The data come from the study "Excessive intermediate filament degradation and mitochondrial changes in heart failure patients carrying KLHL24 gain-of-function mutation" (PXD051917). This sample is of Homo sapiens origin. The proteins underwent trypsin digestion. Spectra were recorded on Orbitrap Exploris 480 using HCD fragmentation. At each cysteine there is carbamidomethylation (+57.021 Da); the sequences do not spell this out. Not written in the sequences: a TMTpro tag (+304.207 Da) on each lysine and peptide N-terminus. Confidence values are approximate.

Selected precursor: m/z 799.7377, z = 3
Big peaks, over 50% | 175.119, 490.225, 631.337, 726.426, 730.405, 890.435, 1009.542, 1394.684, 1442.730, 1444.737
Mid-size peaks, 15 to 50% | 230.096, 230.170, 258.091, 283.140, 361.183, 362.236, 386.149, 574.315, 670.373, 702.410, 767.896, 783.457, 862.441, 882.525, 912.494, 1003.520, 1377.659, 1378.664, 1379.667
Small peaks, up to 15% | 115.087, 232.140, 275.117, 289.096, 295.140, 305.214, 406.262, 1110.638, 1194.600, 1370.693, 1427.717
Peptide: GPDGVCIPCQPGEPGQLVGR
Match confidence: very strong, 99%
Formula: C95[13C]7H166N28[15N]2O32S2 | Theoretical neutral mass: 2396.1901 Da | Error: +0.5 ppm | Share of listed intensity explained: 64% | From protein: Long-chain fatty acid transport protein 4 (SLC27A4, Q6P1M0) | Protein positions: 431-450 | Neutral mass: 2396.191 Da
What each peak is: 175.119 -> y_1, 230.096 -> int PC-CO, 232.140 -> y_2, 258.091 -> int PC, 283.140 -> int QPG, 289.096 -> int CQ, 305.214 -> tag ion, 362.236 -> b_1, 386.149 -> int PCQ, 574.315 -> b_3, 631.337 -> b_4, 702.410 -> a_5, 726.426 -> y_7, 730.405 -> b_5, 862.441 -> a_6, 890.435 -> b_6, 912.494 -> y_9, 1003.520 -> b_7, 1009.542 -> y_10, 1377.659 -> y_13-NH3, 1378.664 -> y_13-NH3 isotope, 1379.667 -> y_13-NH3 2nd isotope, 1394.684 -> y_13
Likely interfering peptide: TTYLVLDEADR [z=2] - 361.183 -> y_3, 490.225 -> y_4, 670.373 -> b_3, 783.457 -> b_4, 882.525 -> b_5, 1110.638 -> b_7, 1194.600 -> y_10